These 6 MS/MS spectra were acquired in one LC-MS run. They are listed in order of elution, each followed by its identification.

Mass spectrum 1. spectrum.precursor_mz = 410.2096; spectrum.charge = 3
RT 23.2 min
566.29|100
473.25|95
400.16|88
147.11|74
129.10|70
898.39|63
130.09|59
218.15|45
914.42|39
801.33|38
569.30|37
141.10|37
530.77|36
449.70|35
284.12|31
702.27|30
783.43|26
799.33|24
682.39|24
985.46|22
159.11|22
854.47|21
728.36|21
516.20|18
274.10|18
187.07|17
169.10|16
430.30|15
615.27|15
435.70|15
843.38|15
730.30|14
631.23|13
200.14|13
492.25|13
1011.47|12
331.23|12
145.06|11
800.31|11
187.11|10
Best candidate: PADERDDVLAK, probability 0.99
Cleavages seen: 7 of 10
Precursor neutral mass: 1227.607 Da
Order not shown by the fragments: E4-D7
What each peak is:
566.29,y10++
473.25,y8++
400.16,b7++
147.11,y1+
129.10,y1-H2O+
898.39,b8+
130.09,y1-NH3+
218.15,y2+
141.10,a2+
530.77,y9++
449.70,b8++
284.12,b3+
799.33,b7+
516.20,int DERD
187.07,int AD
169.10,b2+
430.30,y4+
200.14,y2-H2O+
1011.47,b9+
331.23,y3+
Further peaks fit a co-eluting peptide: VSGEATIGHVEK [z=3] - b2+ 187.11, y5+ 569.30, y6+ 682.39, y7+ 783.43, y8+ 854.47

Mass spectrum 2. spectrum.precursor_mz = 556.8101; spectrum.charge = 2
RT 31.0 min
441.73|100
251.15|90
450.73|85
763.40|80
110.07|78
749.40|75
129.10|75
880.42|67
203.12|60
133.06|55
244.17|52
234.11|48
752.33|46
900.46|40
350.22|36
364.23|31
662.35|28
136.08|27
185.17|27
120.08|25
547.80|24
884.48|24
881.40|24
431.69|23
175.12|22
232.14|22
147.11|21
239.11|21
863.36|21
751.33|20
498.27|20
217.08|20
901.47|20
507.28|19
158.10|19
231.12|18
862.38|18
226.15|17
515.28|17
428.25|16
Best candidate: VLHTFSPSPK, probability 0.99
Cleavages seen: 8 of 9
Precursor neutral mass: 1111.606 Da
Order not shown by the fragments: P7-S8
What each peak is:
441.73,y8-H2O++
251.15,int LH
450.73,y8++
763.40,y7+
110.07,Imm-H
129.10,y1-H2O+
244.17,y2+
900.46,y8+
350.22,b3+
662.35,y6+
185.17,a2+
120.08,Imm-F
547.80,precursor-H2O++
147.11,y1+
239.11,int HT
498.27,y9-H2O++
507.28,y9++
226.15,y2-H2O+
515.28,y5+
428.25,y4+

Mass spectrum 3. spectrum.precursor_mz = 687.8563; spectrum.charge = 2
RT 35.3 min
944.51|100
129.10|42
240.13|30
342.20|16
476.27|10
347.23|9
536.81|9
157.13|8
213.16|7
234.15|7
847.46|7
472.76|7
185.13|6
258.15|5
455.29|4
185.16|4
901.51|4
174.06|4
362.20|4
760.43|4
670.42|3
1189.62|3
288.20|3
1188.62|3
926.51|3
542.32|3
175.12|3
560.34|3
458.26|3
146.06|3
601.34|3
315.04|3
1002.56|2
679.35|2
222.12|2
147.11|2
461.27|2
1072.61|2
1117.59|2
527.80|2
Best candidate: [Acetyl]-MEKPSAGSGILSR, probability 0.98
Cleavages seen: 6 of 12
Precursor neutral mass: 1373.698 Da
Order not shown by the fragments: A6-S12
What each peak is:
944.51,y10+
240.13,int EK-H2O
536.81,y11++
847.46,y9+
472.76,y10++
258.15,int EK
174.06,b1+
760.43,y8+
926.51,y10-H2O+
175.12,y1+
146.06,a1+
601.34,y12++
1072.61,y11+
527.80,y11-H2O++

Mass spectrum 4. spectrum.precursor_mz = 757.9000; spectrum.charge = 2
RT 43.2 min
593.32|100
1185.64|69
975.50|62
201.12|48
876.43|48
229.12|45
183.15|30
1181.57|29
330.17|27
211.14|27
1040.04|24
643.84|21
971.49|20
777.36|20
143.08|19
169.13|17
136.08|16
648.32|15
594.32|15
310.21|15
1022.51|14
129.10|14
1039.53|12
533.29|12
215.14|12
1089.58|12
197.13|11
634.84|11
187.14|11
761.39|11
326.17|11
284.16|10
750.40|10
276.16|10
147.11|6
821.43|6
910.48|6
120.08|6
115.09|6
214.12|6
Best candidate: DLTPIVVEDKEEK, probability 0.99
Cleavages seen: 9 of 12
Precursor neutral mass: 1513.785 Da
Order not shown by the fragments: D1-L2, P4-I5, K10-E11
What each peak is:
593.32,y10++
1185.64,y10+
975.50,y8+
201.12,a2+
876.43,y7+
229.12,b2+
183.15,int PI-CO
330.17,b3+
211.14,int PI
643.84,y11++
777.36,y6+
648.32,y5+
310.21,int PIV
129.10,y1-H2O+
533.29,y4+
215.14,int LT
197.13,int LT-H2O
634.84,y11-H2O++
187.14,int LT-CO
276.16,y2+
147.11,y1+

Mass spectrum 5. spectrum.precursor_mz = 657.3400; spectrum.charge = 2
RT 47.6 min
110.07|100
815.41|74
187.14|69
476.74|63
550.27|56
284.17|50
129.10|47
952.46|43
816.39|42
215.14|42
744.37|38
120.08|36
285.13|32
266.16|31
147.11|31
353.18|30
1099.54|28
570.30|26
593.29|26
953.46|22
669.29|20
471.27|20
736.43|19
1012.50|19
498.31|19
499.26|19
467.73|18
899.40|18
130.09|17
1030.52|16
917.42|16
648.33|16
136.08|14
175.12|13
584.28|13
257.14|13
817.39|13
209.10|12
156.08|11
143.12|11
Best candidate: TLFHAMDTLHK, probability 0.99
Cleavages seen: 8 of 10
Precursor neutral mass: 1312.665 Da
Order not shown by the fragments: T1-L2, M6-D7
What each peak is:
110.07,Imm-H
815.41,y7+
187.14,a2+
476.74,y8++
550.27,y9++
284.17,y2+
129.10,y1-H2O+
952.46,y8+
215.14,b2+
744.37,y6+
120.08,Imm-F
285.13,int FH
266.16,y2-H2O+
147.11,y1+
1099.54,y9+
570.30,b5+
471.27,a4+
1012.50,b9-H2O+
498.31,y4+
499.26,b4+
467.73,y8-H2O++
899.40,b8-H2O+
130.09,y1-NH3+
917.42,b8+
648.33,precursor-H2O++
584.28,b10++
257.14,int FH-CO
209.10,int HA

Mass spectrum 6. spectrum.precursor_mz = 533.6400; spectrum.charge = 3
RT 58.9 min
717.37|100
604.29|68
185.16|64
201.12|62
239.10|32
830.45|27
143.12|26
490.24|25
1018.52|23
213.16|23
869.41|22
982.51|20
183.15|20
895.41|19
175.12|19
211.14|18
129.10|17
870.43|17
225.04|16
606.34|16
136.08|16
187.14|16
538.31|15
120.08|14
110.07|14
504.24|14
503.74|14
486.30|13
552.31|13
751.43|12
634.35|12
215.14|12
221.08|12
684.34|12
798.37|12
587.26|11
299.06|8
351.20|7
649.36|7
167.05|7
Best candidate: LVSAPLSTIINWER, probability 0.90
Cleavages seen: 7 of 13
Precursor neutral mass: 1597.898 Da
Order not shown by the fragments: L1-V2, S3-L6, S7-T8, W12-E13
What each peak is:
717.37,y5+
604.29,y4+
185.16,a2+
201.12,int LS
830.45,y6+
490.24,y3+
1018.52,y8+
213.16,b2+
183.15,int PL-CO
175.12,y1+
211.14,int PL
187.14,int TI-CO
751.43,b8-H2O+
215.14,int TI
587.26,y4-NH3+

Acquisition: This sample is of Homo sapiens origin. Fragmentation was carried out by HCD.